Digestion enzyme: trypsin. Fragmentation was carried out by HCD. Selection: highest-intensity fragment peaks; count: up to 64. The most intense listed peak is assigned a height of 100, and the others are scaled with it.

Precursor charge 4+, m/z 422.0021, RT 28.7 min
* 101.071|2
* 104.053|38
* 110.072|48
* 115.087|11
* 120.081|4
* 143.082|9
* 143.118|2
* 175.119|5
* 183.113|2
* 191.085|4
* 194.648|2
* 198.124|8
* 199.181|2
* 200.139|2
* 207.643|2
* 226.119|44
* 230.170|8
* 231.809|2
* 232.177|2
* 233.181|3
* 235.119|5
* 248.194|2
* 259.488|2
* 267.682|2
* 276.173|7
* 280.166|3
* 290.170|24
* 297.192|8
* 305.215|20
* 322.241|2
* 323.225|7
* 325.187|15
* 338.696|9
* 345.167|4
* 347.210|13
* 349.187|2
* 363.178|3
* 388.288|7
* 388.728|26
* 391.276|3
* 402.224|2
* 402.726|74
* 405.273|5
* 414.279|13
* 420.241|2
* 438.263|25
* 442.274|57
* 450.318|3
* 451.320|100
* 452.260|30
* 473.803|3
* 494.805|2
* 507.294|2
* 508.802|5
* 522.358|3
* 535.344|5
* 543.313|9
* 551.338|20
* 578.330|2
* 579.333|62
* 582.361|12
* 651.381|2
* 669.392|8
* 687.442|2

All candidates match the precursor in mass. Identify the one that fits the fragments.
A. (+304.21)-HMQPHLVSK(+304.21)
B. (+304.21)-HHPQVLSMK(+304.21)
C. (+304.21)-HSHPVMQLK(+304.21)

The answer is B, (+304.21)-HHPQVLSMK(+304.21). Per candidate, the matched b and y ions number 2 for A, 10 for B and 2 for C.

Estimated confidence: 0.99
Peak identities: {"Imm-Q": 101.071, "Imm-M": 104.053, "Imm-H": 110.072, "int(PQ-CO)": 198.124, "int(PQ)": 226.119, "int(HP)": 235.119, "b_2++": 290.170, "whole tag": 305.215, "int(PQV)": 325.187, "b_3++": 338.696, "int(HPQ)": 363.178, "b_4++": 402.726, "a_1": 414.279, "b_1": 442.274, "y_1": 451.320, "b_5++": 452.260, "b_6++": 508.802, "b_7-H2O++": 543.313, "a_2": 551.338, "b_2": 579.333, "y_2": 582.361, "y_3-H2O": 651.381, "y_3": 669.392}